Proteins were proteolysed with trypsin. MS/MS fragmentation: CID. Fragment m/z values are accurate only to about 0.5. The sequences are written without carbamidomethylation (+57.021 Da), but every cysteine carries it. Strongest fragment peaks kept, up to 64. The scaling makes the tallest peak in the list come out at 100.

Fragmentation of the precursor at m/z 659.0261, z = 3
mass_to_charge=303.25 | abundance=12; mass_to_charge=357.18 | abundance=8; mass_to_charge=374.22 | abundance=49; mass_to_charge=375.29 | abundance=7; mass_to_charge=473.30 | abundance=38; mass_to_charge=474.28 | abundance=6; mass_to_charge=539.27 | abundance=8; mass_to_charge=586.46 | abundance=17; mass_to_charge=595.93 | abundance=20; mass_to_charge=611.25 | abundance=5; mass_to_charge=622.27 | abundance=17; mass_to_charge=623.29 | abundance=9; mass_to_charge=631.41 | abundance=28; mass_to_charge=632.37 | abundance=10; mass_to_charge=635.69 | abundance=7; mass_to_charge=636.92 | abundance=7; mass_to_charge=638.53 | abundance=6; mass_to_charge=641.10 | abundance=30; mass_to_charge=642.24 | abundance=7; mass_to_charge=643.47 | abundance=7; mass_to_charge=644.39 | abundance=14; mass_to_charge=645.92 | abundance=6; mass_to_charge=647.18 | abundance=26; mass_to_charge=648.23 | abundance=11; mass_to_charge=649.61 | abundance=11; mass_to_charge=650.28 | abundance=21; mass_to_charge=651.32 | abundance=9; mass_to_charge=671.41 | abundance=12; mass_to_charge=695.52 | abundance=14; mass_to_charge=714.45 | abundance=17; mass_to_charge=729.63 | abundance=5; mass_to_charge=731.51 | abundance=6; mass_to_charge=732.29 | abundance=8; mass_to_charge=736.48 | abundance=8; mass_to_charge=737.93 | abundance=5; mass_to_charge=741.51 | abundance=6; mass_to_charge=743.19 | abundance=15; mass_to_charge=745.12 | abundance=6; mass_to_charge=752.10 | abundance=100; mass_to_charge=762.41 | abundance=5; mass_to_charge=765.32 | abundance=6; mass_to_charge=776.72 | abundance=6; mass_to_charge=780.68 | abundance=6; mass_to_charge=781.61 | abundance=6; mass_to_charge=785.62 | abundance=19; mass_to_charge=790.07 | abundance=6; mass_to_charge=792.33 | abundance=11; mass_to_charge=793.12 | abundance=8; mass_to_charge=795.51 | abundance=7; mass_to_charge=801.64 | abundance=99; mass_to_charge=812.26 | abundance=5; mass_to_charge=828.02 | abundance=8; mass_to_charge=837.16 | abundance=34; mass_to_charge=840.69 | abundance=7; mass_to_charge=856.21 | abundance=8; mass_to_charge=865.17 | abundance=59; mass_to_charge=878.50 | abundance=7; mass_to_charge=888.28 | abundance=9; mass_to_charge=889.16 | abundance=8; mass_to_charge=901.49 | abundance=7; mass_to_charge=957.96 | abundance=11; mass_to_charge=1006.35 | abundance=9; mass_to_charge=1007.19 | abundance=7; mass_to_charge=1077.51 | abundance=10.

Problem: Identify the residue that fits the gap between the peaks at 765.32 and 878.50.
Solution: The two peaks differ by 113.18; this matches leucine or isoleucine (L/I), residue mass 113.08.

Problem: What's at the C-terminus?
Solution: R, arginine.

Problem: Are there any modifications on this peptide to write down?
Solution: No, none to report.

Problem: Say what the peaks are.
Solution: {"y2 +QR": 303.25, "y3 +A": 374.22, "y4 +V": 473.30, "y5 +L": 586.46, "y6 +Q": 714.45, "y7 +A": 785.62, "y17²⁺": 865.17, "b7": 765.32, "b8 +L": 878.50, "b11 +GAA": 1077.51, "b11²⁺": 539.27, "b12²⁺ +L": 595.93, "b13²⁺ +A": 631.41, "b14²⁺ +Q": 695.52, "b15²⁺ +L": 752.10, "b16²⁺ +V": 801.64, "b17²⁺ +A": 837.16, "y3-NH3": 357.18, "y17-H2O²⁺": 856.21, "b17-H2O²⁺": 828.02, "y3 iso1": 375.29, "y4 iso1": 474.28}

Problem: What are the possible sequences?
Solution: VFSSSQELGAALAQLVAQR (99%)

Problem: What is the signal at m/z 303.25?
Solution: The signal at m/z 303.25 is annotated y2: the last 2 residues (QR), charge 1+.

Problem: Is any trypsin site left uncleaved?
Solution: None.

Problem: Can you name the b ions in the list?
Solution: b7, b8, b11, b12, b13, b14, b15, b16 and b17.

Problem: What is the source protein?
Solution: 6-phosphogluconolactonase (PGLS, O95336), residues 11 to 29.